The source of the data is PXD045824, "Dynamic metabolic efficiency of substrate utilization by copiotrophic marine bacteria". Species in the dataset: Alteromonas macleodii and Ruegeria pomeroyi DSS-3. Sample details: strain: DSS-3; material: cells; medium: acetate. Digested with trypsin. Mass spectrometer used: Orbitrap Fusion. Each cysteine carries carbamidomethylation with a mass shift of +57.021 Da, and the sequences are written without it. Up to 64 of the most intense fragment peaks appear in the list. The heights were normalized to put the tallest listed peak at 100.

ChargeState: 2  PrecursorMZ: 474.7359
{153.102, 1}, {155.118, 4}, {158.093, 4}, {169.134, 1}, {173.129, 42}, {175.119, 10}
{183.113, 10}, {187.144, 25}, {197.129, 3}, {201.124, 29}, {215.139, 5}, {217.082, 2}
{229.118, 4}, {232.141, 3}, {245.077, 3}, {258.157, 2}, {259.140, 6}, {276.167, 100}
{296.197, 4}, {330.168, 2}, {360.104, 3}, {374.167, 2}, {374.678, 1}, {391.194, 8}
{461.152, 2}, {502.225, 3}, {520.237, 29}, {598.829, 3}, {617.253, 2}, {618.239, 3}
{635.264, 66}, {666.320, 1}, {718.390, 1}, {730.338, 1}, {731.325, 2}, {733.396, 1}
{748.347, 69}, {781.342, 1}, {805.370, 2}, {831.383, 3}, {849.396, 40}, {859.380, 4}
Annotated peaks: 175.119 -> y1, 276.167 -> y2, 391.194 -> y3, 520.237 -> y4, 635.264 -> y5, 748.347 -> y6, 374.678 -> y6++, 849.396 -> y7, 201.124 -> b2, 158.093 -> y1-NH3, 258.157 -> y2-H2O, 259.140 -> y2-NH3, 374.167 -> y3-NH3, 502.225 -> y4-H2O, 617.253 -> y5-H2O, 618.239 -> y5-NH3, 730.338 -> y6-H2O, 731.325 -> y6-NH3, 831.383 -> y7-H2O, 183.113 -> b2-H2O, 296.197 -> b3-H2O, 173.129 -> a2, 187.144 -> internal TI-CO, 197.129 -> internal TI-H2O, 215.139 -> internal TI, 217.082 -> internal DT, 229.118 -> internal ID, 245.077 -> internal DE, 330.168 -> internal TID, 360.104 -> internal DED, 461.152 -> internal DEDT
Sequences that fit:
- VTIDEDTR (prob. 99%)
Mods: none; Elemental formula: C38H65N11O17; Theoretical neutral mass: 947.4560 Da; Mass error: +1.3 ppm; Intensity explained: 95%; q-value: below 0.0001; Species: Ruegeria pomeroyi; Observed mass: 947.457 Da